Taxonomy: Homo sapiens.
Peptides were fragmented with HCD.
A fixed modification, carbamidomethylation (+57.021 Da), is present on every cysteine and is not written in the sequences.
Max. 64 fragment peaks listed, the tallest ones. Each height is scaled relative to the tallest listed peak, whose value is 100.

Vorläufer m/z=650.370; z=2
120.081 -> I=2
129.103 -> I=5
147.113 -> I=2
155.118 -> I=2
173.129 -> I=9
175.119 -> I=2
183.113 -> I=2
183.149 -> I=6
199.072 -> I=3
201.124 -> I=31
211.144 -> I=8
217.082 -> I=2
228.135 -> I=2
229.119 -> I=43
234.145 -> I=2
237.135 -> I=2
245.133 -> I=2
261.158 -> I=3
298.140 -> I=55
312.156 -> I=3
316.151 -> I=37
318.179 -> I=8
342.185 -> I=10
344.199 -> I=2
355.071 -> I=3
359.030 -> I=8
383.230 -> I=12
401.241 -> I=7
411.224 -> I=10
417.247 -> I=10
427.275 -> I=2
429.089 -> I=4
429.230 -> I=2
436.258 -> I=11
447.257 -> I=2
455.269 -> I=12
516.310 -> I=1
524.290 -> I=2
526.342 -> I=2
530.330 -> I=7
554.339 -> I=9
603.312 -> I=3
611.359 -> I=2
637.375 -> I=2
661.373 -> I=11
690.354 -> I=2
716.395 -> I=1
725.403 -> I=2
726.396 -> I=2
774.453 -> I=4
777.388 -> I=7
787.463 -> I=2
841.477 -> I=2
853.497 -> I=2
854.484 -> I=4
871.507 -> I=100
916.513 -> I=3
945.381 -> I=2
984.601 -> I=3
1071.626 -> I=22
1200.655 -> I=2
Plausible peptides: {"VESIPIMLVGNK": "99%"}
Molecular formula: C58H102N14O17S | Calculated monoisotopic mass: 1298.7268 Da | Explained intensity: 82% | Source protein: GTP-binding protein Di-Ras2 (DIRAS2, Q96HU8) | Protein positions: 111-122 | Protein's organism: Homo sapiens | Neutral mass: 1298.725 Da
Annotated peaks:
129.103  y1-H2O
147.113  y1
183.149  internal-IP-CO
199.072  internal-ES-H2O
201.124  a2
211.144  internal-IP
217.082  internal-ES
229.119  b2
245.133  internal-IM
261.158  y2
298.140  b3-H2O
316.151  b3
318.179  y3
342.185  internal-PIM
344.199  internal-MLV
401.241  a4
411.224  b4-H2O
417.247  y4
429.230  b4
436.258  y8 2+
455.269  internal-IPIM
530.330  y5
554.339  internal-PIMLV
611.359  internal-PIMLVG
661.373  y6
774.453  y7
854.484  y8-NH3
871.507  y8
984.601  y9
1071.626  y10
1200.655  y11